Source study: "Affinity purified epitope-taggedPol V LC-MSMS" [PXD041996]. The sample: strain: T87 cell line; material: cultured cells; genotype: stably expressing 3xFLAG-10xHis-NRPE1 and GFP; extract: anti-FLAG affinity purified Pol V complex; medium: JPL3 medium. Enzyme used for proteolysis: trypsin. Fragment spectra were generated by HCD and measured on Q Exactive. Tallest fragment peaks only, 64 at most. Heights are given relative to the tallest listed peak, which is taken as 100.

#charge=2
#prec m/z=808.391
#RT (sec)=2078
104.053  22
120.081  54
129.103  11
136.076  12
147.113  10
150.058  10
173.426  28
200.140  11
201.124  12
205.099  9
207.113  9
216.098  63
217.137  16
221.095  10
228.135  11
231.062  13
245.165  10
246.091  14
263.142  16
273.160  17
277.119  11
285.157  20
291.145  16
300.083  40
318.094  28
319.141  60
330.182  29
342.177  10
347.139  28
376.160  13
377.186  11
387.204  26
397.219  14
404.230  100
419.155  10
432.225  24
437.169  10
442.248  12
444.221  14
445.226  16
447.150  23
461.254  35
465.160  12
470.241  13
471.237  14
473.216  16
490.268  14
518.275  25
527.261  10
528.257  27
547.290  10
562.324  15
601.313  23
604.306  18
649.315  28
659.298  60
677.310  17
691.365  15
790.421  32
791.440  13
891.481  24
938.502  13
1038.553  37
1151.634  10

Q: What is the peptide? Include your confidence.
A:
1. DDSFIFTVESTGAVK (0.90)

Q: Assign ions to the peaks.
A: {"Imm-F": 120.081, "y1-H2O": 129.103, "y1": 147.113, "int(GAV)": 228.135, "b2": 231.062, "b3-H2O": 300.083, "b3": 318.094, "y8-NH3 2+": 387.204, "a4": 437.169, "b4-H2O": 447.150, "b4": 465.160, "y6": 562.324, "y7": 691.365, "y9": 891.481, "y10": 1038.553, "y11": 1151.634}

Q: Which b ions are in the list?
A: b2, b3 and b4.

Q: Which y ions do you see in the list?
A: y1, y6, y7, y9, y10 and y11.

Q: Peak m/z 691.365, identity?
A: At m/z 691.365 the ion is y7, which denotes the last 7 residues (ESTGAVK), charge 1+.

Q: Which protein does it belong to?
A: DNA-directed RNA polymerases II, IV and V subunit 3 (NRPB3, Q39211), residues 263 to 277 (other genes whose proteins hold it: 1).